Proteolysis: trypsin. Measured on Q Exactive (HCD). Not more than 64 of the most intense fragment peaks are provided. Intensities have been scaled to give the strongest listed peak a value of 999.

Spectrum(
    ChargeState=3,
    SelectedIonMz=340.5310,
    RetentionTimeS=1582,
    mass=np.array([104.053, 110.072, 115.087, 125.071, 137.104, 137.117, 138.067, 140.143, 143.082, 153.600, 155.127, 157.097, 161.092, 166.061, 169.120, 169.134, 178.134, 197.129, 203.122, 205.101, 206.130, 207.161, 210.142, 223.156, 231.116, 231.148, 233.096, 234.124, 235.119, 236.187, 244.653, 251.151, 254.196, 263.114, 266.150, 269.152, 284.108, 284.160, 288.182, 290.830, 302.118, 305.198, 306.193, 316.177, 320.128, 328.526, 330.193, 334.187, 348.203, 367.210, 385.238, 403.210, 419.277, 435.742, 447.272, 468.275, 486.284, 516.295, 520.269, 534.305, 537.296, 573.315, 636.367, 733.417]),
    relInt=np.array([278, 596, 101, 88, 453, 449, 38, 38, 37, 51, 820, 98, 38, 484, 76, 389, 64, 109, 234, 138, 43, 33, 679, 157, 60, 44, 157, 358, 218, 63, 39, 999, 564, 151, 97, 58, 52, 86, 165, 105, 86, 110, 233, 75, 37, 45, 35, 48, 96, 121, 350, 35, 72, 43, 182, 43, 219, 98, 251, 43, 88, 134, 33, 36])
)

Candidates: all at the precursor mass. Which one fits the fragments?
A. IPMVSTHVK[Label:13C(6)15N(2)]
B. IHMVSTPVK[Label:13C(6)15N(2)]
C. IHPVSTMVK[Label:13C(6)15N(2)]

C
b and y ion matches: 2 for A, 3 for B and 9 for C.

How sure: confident, 99%
Fragment matches:
104.05 M immonium
110.07 H immonium
137.12 y1-H2O+
155.13 y1+
169.13 internal PV-CO
197.13 internal PV
203.12 internal MV-CO
205.10 internal TM-CO
223.16 a2+
231.12 internal MV
233.10 internal TM
235.12 internal HP
236.19 y2-H2O+
251.15 b2+
254.20 y2+
266.15 internal PVS-H2O
284.16 internal PVS
302.12 internal STM-H2O
320.13 internal STM
330.19 b3-H2O+
334.19 internal HPV
348.20 b3+
385.24 y3+
419.28 a4+
447.27 b4+
468.28 y4-H2O+
486.28 y4+
516.30 b5-H2O+
534.31 b5+
573.32 y5+